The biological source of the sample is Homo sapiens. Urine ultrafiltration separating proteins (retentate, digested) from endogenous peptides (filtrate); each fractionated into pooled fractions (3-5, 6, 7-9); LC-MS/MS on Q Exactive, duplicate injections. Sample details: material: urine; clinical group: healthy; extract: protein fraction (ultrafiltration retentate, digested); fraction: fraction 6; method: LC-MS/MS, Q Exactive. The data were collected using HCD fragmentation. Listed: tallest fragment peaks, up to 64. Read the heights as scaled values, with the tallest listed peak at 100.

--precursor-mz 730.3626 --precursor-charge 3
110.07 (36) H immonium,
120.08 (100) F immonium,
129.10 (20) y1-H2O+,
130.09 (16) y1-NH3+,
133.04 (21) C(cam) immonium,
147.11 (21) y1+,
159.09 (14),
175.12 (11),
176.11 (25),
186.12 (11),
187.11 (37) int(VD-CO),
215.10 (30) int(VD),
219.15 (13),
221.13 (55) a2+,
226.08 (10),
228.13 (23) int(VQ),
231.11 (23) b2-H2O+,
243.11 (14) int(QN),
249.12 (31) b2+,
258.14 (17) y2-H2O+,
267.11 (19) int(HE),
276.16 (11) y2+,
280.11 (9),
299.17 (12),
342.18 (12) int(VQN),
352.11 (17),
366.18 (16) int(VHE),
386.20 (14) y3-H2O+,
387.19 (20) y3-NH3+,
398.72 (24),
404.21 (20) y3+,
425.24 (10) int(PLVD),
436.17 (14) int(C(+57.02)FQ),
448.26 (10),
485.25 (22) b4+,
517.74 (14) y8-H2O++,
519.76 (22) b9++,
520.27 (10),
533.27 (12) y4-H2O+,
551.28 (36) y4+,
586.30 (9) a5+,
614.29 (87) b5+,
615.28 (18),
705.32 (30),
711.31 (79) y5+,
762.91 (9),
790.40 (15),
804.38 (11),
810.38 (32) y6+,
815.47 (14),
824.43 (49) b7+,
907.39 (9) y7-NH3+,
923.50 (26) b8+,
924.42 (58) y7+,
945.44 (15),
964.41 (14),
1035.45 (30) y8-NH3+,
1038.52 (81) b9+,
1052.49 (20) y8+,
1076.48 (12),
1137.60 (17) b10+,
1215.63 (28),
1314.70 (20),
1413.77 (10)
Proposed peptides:
  TFVHEPLVDVQNVC(+57.02)FQEK (prob. 99%)
Formula: C98H149N25O30S; Theoretical neutral mass: 2188.0623 Da; Precursor error: +1.7 ppm; Share of listed intensity explained: 76%; Protein's organism: Homo sapiens; Observed mass: 2188.066 Da; Stretches of unproven order: T1-F2, V3-H4, P6-L7